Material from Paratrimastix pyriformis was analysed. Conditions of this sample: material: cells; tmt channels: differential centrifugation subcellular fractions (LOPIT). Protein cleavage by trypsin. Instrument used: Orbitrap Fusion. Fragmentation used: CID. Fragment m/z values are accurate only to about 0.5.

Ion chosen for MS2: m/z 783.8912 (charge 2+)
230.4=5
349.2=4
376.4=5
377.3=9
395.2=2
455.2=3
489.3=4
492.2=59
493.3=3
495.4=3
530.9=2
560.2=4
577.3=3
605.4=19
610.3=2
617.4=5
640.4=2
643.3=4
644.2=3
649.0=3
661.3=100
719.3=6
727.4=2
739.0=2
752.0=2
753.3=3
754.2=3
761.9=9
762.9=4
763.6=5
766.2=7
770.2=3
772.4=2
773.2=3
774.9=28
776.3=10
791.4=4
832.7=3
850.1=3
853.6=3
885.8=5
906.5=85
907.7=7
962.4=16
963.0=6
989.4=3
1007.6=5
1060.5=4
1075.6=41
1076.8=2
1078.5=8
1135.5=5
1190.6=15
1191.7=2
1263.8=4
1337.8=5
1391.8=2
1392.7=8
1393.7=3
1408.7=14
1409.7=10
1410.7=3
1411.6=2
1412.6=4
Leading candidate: [TMT6plex]-FDIWDTAGQER
Reliability: secure, 99%
Formula: C67[13C]4H104N17[15N]O22
Calculated mass: 1565.7677 Da
Bond coverage: 10 of 10
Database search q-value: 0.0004
Source protein: Ras-related protein RABF2b (PAPYR_1533, A0ABQ8UWW9)
Protein positions: 119-129
Protein's organism: Paratrimastix pyriformis
Residues whose order the peaks leave open: none
Peak assignments:
349.2 a_1
377.3 b_1
489.3 y_4
492.2 b_2
493.3 b_2 iso1
560.2 y_5
577.3 a_3
605.4 b_3
643.3 y_6-H2O
661.3 y_6
774.9 precursor-H2O++
776.3 y_7
791.4 b_4
906.5 b_5
907.7 b_5 iso1
962.4 y_8
989.4 b_6-H2O
1007.6 b_6
1060.5 b_7-H2O
1075.6 y_9
1078.5 b_7
1135.5 b_8
1190.6 y_10
1191.7 y_10 iso1
1263.8 b_9
1392.7 b_10
1393.7 b_10 iso1